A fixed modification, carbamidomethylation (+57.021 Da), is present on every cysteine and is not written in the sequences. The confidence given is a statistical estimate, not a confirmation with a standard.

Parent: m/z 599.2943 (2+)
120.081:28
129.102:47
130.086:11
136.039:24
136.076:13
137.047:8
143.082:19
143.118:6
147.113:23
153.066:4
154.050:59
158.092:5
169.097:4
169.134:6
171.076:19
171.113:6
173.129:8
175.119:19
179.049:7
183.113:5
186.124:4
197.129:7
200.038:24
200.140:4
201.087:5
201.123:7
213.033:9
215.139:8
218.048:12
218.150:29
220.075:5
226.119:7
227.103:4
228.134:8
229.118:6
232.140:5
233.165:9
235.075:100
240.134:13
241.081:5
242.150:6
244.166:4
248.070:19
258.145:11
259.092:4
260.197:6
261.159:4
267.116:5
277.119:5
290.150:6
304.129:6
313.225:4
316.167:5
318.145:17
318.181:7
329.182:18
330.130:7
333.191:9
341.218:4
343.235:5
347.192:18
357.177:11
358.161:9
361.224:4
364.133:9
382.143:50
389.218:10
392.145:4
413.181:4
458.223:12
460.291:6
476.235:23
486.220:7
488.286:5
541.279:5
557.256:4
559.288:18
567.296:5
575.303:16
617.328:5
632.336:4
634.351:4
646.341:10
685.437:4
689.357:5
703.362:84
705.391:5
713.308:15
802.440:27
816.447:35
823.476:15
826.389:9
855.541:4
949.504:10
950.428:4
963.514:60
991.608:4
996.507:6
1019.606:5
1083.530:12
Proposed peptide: SM[Oxidation]FLGAVEEAK 0.99
Chemical formula: C52H84N12O18S
Calculated mass: 1196.5747 Da
Error: -0.6 ppm
From protein: Alpha-aminoadipic semialdehyde dehydrogenase (ALDH7A1, P49419)
Position in protein: 379-389
Organism: Homo sapiens
Observed mass: 1196.574 Da
Residues the ladder does not order: S1-M2
Annotation:
| m/z | ion |
|---|---|
| 147.113 | y1 |
| 218.150 | y2 |
| 347.192 | y3 |
| 476.235 | y4 |
| 575.303 | y5 |
| 646.341 | y6 |
| 703.362 | y7 |
| 816.447 | y8 |
| 963.514 | y9 |
| 235.075 | b2 |
| 382.143 | b3 |
| 129.102 | y1-H2O |
| 130.086 | y1-NH3 |
| 200.140 | y2-H2O |
| 201.123 | y2-NH3 |
| 329.182 | y3-H2O |
| 458.223 | y4-H2O |
| 171.076 | b2-CH4SO |
| 318.145 | b3-CH4SO |
| 364.133 | b3-H2O |
| 559.288 | b6-CH4SO |
| 567.296 | precursor-CH4SO²⁺ |
| 143.118 | internal LG-CO |
| 171.113 | internal LG |
| 201.087 | internal EA |
| 228.134 | internal GAV |
| 229.118 | internal VE |
| 233.165 | internal FL-CO |
| 241.081 | internal EE-H2O |
| 242.150 | internal LGA |
| 259.092 | internal EE |
| 261.159 | internal FL |
| 318.181 | internal FLG |
| 330.130 | internal EEA |
| 341.218 | internal LGAV |
| 357.177 | internal GAVE |
| 358.161 | internal VEE |
| 389.218 | internal FLGA |
| 120.081 | imm F |

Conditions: The specimen is from Homo sapiens. Experimental condition: clinical group: histologically normal; time: fetal; material: liver; extract: basic reversed-phase peptide fractionation; method: basic reversed-phase fractionation, LTQ Orbitrap Elite; fraction: 07. Fragment ions were generated by HCD.